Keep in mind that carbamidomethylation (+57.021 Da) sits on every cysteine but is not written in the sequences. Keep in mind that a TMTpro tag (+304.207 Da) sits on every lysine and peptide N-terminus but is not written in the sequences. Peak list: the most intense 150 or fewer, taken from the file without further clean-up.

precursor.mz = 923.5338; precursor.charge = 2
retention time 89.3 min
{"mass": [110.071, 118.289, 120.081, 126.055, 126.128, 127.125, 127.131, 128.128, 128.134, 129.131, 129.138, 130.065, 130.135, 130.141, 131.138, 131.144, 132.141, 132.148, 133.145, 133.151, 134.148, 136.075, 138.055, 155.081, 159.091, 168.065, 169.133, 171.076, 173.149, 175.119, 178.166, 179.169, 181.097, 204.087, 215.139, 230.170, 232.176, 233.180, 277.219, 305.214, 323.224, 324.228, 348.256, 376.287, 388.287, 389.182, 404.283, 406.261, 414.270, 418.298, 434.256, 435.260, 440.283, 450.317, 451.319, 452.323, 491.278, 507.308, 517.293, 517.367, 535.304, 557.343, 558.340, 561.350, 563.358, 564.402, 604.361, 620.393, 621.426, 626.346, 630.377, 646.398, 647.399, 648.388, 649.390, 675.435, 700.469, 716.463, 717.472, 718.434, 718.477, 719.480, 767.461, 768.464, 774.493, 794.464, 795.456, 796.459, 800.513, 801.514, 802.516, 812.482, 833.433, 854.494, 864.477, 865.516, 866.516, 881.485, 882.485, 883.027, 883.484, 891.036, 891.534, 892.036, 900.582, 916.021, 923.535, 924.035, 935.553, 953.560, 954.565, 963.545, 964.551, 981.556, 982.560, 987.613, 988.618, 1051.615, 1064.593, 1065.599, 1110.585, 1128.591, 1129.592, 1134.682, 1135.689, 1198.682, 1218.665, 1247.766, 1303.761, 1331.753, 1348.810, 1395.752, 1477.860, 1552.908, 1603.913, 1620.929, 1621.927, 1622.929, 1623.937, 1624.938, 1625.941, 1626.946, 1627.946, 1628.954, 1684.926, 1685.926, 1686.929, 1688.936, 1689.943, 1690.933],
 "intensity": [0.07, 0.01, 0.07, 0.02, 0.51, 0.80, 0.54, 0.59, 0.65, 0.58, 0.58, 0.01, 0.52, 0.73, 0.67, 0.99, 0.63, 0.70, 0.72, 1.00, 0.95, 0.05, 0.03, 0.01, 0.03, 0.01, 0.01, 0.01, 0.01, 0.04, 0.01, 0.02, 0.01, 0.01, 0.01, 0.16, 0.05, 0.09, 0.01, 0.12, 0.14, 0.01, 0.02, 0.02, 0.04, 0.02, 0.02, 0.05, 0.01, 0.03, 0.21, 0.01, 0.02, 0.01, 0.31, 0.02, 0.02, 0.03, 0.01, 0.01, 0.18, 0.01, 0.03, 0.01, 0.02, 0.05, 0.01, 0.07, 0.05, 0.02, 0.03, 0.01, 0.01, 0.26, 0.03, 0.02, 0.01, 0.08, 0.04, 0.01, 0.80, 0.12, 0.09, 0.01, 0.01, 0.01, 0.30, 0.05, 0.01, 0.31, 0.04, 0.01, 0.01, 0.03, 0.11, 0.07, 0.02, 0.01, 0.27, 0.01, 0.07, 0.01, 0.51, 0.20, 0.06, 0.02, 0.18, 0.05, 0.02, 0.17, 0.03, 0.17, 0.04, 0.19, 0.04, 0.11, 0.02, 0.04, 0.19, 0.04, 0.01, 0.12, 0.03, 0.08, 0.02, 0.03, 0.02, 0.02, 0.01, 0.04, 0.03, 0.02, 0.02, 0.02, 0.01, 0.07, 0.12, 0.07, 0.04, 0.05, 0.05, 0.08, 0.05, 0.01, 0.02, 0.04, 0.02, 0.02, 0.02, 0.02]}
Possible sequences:
  ETLFSVM(ox)PGLK (prob. 99%)
Formula: C72[13C]14H142N14[15N]4O23S; Monoisotopic mass: 1845.0567 Da; Share of listed intensity explained: 89%; Species: Homo sapiens; Neutral mass: 1845.053 Da; Residues whose order the peaks leave open: none
Ion assignments: 120.08 [immonium F]; 126.13 [reporter ion]; 127.13 [reporter ion]; 127.13 [reporter ion]; 128.13 [reporter ion]; 128.13 [reporter ion]; 129.13 [reporter ion]; 129.14 [reporter ion]; 130.14 [reporter ion]; 130.14 [reporter ion]; 131.14 [reporter ion]; 131.14 [reporter ion]; 132.14 [reporter ion]; 132.15 [reporter ion]; 133.15 [reporter ion]; 133.15 [reporter ion]; 134.15 [reporter ion]; 155.08 [internal PG]; 215.14 [internal TL]; 305.21 [whole tag]; 406.26 [a1]; 434.26 [b1]; 435.26 [b1 13C]; 451.32 [y1]; 452.32 [y1 13C]; 507.31 [a2]; 517.29 [b2-H2O]; 535.30 [b2]; 564.40 [y2]; 620.39 [a3]; 621.43 [y3]; 630.38 [b3-H2O]; 648.39 [b3]; 649.39 [b3 13C]; 700.47 [y4-H2O]; 718.48 [y4]; 719.48 [y4 13C]; 767.46 [a4]; 768.46 [a4 13C]; 795.46 [b4]; 796.46 [b4 13C]; 801.51 [y5-CH4SO]; 802.52 [y5-CH4SO 13C]; 854.49 [a5]; 864.48 [b5-H2O]; 865.52 [y5]; 866.52 [y5 13C]; 882.49 [b5]; 883.48 [b5 13C]; 891.53 [parent-CH4SO 2+]; 892.04 [parent-CH4SO 2+ 13C]; 900.58 [y6-CH4SO]; 923.54 [parent 2+]; 924.04 [parent 2+ 13C]; 953.56 [a6]; 954.57 [a6 13C]; 963.55 [b6-H2O]; 964.55 [b6-H2O 13C]; 981.56 [b6]; 982.56 [b6 13C]; 987.61 [y7-CH4SO]; 988.62 [y7-CH4SO 13C]; 1051.62 [y7]; 1064.59 [b7-CH4SO]; 1065.60 [b7-CH4SO 13C]; 1110.59 [b7-H2O]; 1128.59 [b7]; 1129.59 [b7 13C]; 1134.68 [y8-CH4SO]; 1135.69 [y8-CH4SO 13C]; 1198.68 [y8]; 1218.67 [b9-CH4SO]; 1247.77 [y9-CH4SO]; 1331.75 [b10-CH4SO]; 1348.81 [y10-CH4SO]; 1395.75 [b10]

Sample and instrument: Source species: Homo sapiens. Peptides were produced with trypsin as the protease. Instrument: Orbitrap Exploris 480, HCD.